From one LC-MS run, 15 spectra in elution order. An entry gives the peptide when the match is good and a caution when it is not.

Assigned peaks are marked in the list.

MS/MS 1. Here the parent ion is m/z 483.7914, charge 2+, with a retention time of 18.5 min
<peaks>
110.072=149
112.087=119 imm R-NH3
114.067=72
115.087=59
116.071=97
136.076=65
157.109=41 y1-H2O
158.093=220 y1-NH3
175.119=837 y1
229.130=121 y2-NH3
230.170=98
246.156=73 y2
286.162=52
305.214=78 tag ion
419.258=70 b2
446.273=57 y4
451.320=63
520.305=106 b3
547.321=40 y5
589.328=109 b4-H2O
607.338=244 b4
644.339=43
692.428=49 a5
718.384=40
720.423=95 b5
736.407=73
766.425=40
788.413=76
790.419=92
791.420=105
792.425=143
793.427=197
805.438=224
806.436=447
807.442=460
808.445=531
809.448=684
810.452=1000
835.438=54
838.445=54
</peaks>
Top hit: [+304.2071]-GGTSIAR with an M+1 precursor
P(correct): 98%
Share of listed intensity explained: 31%; Backbone bonds with an ion: 5 of 6; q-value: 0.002

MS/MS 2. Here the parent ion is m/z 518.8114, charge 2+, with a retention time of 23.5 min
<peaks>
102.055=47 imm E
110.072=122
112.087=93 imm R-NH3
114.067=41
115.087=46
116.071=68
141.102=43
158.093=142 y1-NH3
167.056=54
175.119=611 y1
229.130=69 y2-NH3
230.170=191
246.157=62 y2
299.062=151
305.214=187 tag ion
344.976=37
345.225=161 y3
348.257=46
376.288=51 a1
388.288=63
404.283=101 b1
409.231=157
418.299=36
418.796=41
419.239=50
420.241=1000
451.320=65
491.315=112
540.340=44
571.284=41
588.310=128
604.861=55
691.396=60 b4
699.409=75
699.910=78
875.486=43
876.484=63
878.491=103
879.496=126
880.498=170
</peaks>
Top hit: [+304.2071]-VGTEVAR with an M+1 precursor
P(correct): 95%
Share of listed intensity explained: 33%; Backbone bonds with an ion: 4 of 6; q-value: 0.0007

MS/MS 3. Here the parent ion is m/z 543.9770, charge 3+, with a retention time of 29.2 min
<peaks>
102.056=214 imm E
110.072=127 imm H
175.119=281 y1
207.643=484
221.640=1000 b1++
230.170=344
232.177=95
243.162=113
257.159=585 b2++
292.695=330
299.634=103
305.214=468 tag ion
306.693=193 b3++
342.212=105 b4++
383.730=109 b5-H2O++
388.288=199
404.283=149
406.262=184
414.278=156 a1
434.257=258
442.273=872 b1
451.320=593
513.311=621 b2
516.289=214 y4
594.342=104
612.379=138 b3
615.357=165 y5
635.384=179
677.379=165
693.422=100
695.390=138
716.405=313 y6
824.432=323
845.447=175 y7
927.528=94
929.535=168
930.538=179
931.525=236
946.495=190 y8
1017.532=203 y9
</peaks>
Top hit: [+304.2071]-HAVATETVNNLR with an M+1 precursor
P(correct): 99%
Share of listed intensity explained: 57%; Backbone bonds with an ion: 9 of 11; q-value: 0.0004

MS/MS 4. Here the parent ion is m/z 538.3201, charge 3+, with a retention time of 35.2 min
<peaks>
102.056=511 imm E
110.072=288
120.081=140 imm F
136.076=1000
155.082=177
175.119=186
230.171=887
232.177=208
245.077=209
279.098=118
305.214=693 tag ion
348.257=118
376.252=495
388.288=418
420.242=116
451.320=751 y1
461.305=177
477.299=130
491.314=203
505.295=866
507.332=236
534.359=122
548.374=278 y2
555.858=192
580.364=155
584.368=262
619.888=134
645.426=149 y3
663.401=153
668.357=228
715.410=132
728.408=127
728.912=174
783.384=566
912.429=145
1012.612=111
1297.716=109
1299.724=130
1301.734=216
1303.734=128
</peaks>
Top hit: [+304.2071]-ERFETPPK[+304.2071] with an M+1 precursor
P(correct): 35%
Alternative assignments: [+304.2071]-AVDLIESRLHR, 5%
The fragments do not clearly separate these candidates.

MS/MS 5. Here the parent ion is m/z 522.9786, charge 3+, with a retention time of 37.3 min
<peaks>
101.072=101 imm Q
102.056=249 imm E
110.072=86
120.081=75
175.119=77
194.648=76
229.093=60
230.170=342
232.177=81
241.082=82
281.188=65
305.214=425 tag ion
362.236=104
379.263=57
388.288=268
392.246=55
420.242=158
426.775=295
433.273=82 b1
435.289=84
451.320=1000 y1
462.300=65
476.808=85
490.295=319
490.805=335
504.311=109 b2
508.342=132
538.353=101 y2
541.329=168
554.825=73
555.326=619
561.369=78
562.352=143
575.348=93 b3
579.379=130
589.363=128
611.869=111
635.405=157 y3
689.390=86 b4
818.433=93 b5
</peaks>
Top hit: [+304.2071]-QAANEIPSK[+304.2071] with an M+1 precursor
P(correct): 99%
Share of listed intensity explained: 36%; Backbone bonds with an ion: 8 of 8; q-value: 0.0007

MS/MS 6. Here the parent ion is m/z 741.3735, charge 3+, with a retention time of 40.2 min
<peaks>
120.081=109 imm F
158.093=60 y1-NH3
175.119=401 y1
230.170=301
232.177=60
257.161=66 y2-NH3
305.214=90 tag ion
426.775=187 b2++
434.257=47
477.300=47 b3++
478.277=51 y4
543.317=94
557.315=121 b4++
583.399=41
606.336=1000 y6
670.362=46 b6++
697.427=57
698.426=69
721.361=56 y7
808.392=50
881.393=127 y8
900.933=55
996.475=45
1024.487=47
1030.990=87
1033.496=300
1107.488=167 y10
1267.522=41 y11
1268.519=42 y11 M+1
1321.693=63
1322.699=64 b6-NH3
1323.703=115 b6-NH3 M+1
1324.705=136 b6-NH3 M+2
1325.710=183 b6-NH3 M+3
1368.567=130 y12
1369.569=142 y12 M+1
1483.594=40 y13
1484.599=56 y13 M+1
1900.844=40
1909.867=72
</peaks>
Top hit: [+304.2071]-K[+304.2071]DTC[+57.0215]PEC[+57.0215]DGAGFVR with an M+2 precursor
P(correct): 99%
Share of listed intensity explained: 71%; Backbone bonds with an ion: 9 of 13; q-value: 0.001

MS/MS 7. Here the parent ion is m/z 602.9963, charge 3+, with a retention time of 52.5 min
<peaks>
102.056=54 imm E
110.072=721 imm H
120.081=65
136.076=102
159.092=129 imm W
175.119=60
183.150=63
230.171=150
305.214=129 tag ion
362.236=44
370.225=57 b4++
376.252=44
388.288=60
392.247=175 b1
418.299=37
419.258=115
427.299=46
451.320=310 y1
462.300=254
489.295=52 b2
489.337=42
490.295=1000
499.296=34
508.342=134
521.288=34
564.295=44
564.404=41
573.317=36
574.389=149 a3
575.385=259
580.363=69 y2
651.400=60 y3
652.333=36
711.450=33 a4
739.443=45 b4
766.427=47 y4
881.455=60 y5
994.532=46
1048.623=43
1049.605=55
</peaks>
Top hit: [+304.2071]-SPLHWDDAEK[+304.2071] with an M+1 precursor
P(correct): 99%
Share of listed intensity explained: 42%; Backbone bonds with an ion: 8 of 9; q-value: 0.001

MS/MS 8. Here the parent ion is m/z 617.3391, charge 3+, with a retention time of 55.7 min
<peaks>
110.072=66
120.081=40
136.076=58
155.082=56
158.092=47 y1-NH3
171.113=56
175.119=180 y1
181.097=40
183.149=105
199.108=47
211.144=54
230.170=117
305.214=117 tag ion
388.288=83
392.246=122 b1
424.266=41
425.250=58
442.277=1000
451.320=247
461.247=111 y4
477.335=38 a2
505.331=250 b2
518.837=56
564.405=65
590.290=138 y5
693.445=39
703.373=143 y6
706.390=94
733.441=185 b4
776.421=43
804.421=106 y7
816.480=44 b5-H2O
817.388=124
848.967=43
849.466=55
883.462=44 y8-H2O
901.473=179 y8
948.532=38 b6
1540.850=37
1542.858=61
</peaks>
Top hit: [+304.2071]-SLLDTNPTIESQAR with an M+1 precursor
P(correct): 99%
Share of listed intensity explained: 39%; Backbone bonds with an ion: 9 of 13; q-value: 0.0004

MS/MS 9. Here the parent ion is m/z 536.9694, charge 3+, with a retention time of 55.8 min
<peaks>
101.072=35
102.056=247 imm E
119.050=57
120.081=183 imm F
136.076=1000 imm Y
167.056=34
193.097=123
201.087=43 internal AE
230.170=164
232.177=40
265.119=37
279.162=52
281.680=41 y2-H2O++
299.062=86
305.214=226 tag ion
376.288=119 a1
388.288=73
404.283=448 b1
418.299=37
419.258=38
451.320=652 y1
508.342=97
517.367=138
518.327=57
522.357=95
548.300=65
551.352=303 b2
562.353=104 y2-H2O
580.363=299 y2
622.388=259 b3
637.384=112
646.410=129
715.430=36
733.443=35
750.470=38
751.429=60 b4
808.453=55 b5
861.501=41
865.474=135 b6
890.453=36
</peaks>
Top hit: [+304.2071]-VFAEGGYEK[+304.2071] with an M+1 precursor
P(correct): 99%
Share of listed intensity explained: 72%; Backbone bonds with an ion: 8 of 8; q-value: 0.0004

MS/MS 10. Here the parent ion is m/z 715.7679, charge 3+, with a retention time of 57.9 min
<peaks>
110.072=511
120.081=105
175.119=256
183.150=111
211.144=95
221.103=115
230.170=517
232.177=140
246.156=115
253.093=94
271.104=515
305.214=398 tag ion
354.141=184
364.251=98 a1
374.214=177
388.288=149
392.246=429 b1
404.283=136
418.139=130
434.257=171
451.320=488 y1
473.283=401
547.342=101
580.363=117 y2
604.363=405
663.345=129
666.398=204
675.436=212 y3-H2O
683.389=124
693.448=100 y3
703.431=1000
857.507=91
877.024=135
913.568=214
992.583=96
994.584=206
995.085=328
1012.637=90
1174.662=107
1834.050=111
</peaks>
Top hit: [+304.2071]-SPTEGLK[+304.2071]ELEK[+304.2071] with an M+2 precursor
P(correct): 70%

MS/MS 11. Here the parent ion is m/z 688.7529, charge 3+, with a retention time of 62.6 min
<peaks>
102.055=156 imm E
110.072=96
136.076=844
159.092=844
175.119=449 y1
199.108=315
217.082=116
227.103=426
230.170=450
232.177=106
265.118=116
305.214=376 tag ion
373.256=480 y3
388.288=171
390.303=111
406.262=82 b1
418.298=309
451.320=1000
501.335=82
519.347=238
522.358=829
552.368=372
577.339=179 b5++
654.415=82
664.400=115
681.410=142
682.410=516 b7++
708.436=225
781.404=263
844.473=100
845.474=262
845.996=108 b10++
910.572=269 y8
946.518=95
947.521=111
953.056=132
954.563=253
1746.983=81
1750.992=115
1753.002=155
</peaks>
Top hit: [+304.2071]-TEEGK[+304.2071]PLVLDVVR with an M+1 precursor
P(correct): 70%

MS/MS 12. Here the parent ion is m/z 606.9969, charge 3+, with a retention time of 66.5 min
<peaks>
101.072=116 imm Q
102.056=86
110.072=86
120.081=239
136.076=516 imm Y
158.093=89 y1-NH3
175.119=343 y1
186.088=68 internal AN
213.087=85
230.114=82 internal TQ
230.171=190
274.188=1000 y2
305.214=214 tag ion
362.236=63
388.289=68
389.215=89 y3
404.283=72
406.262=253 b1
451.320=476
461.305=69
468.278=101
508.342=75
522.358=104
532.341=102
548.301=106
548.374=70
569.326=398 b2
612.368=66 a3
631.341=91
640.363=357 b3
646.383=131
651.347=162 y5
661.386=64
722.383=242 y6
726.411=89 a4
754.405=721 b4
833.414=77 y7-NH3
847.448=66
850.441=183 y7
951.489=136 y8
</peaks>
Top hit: [+304.2071]-TYANLTQAYVDVR with an M+1 precursor
P(correct): 99%
Share of listed intensity explained: 69%; Backbone bonds with an ion: 11 of 12; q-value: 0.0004

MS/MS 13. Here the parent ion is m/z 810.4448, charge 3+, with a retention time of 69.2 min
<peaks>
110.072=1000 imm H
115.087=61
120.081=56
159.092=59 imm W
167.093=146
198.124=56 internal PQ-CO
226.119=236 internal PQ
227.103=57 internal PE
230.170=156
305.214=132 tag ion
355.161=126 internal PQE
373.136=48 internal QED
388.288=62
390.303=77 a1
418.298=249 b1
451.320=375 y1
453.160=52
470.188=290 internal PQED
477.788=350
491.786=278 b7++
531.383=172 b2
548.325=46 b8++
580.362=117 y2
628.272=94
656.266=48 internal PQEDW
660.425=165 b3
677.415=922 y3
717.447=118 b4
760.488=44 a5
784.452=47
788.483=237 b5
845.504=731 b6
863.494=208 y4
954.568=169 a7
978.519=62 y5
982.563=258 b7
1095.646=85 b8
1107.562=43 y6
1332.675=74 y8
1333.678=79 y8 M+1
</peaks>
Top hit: [+304.2071]-LIEGAGHLPQEDWPEK[+304.2071] with an M+2 precursor
P(correct): 99%
Share of listed intensity explained: 86%; Backbone bonds with an ion: 14 of 15; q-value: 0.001

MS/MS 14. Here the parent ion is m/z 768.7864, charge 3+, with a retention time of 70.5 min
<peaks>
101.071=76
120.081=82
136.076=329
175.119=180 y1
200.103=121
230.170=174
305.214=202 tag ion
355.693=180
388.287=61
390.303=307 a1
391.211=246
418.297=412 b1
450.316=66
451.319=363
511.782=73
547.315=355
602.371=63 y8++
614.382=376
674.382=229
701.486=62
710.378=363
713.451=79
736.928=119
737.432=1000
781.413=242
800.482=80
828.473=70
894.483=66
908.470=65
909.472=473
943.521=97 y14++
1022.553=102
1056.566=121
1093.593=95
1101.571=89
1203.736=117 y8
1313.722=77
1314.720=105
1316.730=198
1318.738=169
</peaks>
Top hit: [+304.2071]-IPLDEVEPASEIVK[+304.2071]R with an M+1 precursor
P(correct): 35%

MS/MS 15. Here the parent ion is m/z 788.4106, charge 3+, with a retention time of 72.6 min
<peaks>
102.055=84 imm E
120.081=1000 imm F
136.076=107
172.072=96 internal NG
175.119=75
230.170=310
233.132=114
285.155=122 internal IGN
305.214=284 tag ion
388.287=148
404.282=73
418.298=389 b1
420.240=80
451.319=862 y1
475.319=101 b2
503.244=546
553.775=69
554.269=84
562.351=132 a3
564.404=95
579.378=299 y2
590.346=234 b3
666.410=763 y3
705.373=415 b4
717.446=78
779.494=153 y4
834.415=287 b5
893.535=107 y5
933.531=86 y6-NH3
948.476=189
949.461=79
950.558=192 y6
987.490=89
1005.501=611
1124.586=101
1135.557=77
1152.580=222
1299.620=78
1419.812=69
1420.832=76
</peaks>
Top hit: [+304.2071]-IGDDENGFM[+15.9949]IGNLSQK[+304.2071] with an M+1 precursor
P(correct): 95%
Share of listed intensity explained: 62%; Backbone bonds with an ion: 11 of 15; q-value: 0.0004

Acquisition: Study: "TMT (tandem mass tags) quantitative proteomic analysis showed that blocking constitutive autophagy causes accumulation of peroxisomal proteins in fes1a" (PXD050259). In terms of species, the sample is from Arabidopsis thaliana. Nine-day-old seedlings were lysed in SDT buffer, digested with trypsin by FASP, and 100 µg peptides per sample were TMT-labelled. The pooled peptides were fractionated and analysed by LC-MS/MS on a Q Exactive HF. Sample details: material: seedlings; medium: MS solid medium. enzyme=trypsin. Spectra were acquired by HCD fragmentation; the instrument was Q Exactive HF.